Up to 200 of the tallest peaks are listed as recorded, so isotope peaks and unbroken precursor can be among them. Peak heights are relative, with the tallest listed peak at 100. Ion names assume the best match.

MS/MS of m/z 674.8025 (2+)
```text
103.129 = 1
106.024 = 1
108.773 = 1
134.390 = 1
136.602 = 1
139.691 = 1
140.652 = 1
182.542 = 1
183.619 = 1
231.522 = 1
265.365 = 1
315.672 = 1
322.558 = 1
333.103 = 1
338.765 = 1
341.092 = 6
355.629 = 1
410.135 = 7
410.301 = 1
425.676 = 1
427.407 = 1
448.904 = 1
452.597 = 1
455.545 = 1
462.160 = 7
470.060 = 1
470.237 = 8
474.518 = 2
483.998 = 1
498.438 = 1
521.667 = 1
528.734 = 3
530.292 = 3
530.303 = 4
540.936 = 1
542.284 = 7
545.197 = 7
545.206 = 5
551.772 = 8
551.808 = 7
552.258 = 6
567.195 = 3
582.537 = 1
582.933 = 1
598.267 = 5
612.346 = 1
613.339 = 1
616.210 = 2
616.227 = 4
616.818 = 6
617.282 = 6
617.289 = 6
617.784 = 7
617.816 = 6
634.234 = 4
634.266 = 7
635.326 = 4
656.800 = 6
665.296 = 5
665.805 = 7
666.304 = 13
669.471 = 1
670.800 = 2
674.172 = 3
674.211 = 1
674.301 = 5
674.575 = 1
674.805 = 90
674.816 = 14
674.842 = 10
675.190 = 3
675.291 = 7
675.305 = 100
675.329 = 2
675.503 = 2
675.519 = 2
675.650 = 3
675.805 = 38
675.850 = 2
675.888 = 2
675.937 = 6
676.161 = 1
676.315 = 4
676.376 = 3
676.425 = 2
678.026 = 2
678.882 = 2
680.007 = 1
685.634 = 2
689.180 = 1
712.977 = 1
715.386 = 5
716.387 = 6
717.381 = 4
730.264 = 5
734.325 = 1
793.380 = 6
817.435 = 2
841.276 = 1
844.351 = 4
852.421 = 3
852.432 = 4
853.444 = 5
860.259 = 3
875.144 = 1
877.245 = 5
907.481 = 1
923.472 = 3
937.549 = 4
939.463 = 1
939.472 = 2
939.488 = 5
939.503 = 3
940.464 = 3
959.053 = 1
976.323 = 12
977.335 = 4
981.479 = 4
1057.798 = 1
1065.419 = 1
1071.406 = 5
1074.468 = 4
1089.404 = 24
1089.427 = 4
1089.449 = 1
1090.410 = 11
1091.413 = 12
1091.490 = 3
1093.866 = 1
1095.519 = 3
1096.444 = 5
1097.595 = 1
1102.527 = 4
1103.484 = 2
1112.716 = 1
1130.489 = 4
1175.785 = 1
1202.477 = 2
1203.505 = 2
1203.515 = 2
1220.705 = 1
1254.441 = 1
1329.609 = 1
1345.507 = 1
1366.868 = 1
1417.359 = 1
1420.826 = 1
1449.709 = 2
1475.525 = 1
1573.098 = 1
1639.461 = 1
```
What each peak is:
715.386  y5
852.432  y6
939.472  y7
470.237  y7^2+
1102.527  y8
551.772  y8^2+
617.289  y9^2+
410.135  b3
634.234  b5
877.245  b6
976.323  b7
1089.404  b8
545.206  b8^2+
1202.477  b9
616.210  b5-18
1071.406  b8-18
665.805  precursor-18^2+
674.805  precursor^2+
567.195  internal-SHY[Phospho]V
977.335  b7 M+1
1090.410  b8 M+1
1091.413  b8 M+2
Match: DMYSHY[Phospho]VLLK
Confidence: 99%
Other candidates: n/a
Modifications: phosphorylation on Y6
Molecular formula: C59H90N13O19PS
Calculated mass: 1347.5934 Da
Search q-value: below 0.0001
Organism: Homo sapiens
Precursor neutral mass: 1347.590 Da

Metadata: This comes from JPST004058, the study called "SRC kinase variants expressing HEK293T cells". The sample under study is from Homo sapiens. Recorded for this sample: strain: HEK293T; material: cell lysate; extract: TiO2 phosphopeptide enrichment. Enzyme: trypsin.